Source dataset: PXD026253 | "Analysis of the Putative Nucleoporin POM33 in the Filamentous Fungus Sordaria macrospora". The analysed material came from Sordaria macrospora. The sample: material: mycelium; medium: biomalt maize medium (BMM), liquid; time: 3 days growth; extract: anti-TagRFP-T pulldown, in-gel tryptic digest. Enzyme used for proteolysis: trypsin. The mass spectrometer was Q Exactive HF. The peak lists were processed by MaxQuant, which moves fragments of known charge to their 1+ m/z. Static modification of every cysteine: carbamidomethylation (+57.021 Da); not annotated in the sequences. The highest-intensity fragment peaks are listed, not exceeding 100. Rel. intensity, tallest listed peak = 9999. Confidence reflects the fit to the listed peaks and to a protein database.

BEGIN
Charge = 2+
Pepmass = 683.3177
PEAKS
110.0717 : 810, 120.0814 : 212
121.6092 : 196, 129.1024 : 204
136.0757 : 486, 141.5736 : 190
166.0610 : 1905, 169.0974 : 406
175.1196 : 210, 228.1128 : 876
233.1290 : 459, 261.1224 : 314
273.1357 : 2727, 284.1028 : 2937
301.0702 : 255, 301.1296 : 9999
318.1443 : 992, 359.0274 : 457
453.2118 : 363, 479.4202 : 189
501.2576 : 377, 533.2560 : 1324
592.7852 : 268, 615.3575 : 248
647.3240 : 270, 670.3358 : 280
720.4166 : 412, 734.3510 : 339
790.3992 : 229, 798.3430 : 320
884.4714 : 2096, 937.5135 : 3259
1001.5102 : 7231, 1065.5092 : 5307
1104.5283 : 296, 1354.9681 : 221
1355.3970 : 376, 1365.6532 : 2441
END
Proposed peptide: YHEDQLQYNR 55%; alternatively another sequence or form 45%
Fragment ions:
110.0717: Imm-H
136.0757: Imm-Y
175.1196: y1
273.1357: a2
301.1296: b2
533.2560: y8(2+)
592.7852: y9-H2O(2+)
1065.5092: y8